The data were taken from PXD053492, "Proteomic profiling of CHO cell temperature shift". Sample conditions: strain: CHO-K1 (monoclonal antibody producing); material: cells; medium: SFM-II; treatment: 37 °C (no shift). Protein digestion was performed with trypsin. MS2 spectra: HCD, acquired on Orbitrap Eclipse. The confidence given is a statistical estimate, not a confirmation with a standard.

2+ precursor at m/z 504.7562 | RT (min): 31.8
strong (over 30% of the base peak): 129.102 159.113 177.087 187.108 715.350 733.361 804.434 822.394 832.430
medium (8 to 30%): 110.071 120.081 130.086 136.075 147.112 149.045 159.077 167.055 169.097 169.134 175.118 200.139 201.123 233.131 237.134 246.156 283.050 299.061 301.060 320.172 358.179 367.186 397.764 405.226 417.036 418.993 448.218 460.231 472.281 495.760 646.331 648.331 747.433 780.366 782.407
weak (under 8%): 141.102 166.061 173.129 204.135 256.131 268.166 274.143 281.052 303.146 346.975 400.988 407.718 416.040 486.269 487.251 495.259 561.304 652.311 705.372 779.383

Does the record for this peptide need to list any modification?
No modifications to list.

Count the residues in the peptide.
10 residues long.

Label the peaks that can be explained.
y2 +SA (177.087), b2 +YR (320.172), b6 (646.331), b7 +S (733.361), b7^2 (367.186), b8 +V (832.430), b9^2 +S (460.231), y2-18 (159.077), b2-17 (303.146), b7-18 (715.350), b7-18^2 (358.179), b8-18^2 (407.718), a7 (705.372), a8 (804.434), precursor-18^2 (495.760), int PAS (256.131), immonium Y (136.075)

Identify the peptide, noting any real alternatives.
YRPASASVSA
How sure: very strong

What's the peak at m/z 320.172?
m/z: 320.172 | Ion: b2 | Description: the first 2 residues (YR), charge 1+

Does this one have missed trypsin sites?
Count: 0.

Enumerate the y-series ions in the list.
y2.